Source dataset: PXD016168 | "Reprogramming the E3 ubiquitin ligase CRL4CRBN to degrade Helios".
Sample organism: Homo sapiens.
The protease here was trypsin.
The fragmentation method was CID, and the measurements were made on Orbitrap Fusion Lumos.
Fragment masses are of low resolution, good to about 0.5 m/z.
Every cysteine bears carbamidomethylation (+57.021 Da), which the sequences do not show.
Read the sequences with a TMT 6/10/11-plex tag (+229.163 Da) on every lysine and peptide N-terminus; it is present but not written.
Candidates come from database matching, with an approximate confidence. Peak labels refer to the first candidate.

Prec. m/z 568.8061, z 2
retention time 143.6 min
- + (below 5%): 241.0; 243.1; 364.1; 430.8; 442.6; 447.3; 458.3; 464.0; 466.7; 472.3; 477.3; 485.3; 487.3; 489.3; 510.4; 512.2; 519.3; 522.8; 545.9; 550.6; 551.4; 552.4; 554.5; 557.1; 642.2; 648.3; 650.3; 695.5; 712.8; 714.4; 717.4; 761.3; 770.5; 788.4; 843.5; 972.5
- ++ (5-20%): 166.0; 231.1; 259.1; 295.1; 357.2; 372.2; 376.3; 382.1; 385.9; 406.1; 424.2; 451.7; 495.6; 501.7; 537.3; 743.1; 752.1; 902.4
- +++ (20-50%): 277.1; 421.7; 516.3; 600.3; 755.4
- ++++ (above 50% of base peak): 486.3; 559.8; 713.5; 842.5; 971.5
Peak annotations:
166.0	y1
277.1	y2-H2O
295.1	y2
406.1	y3-H2O
424.2	y3
519.3	y4-H2O
537.3	y4
559.8	precursor-H2O++
600.3	b3
650.3	y5
695.5	b4-H2O
713.5	b4
714.4	b4 iso1
761.3	y6-NH3
842.5	b5
843.5	b5 iso1
971.5	b6
972.5	b6 iso1
Proposed sequence: EQILEEF (high, 95%)
Measured neutral mass: 1135.598 Da | Specificity: one end was not made by the enzyme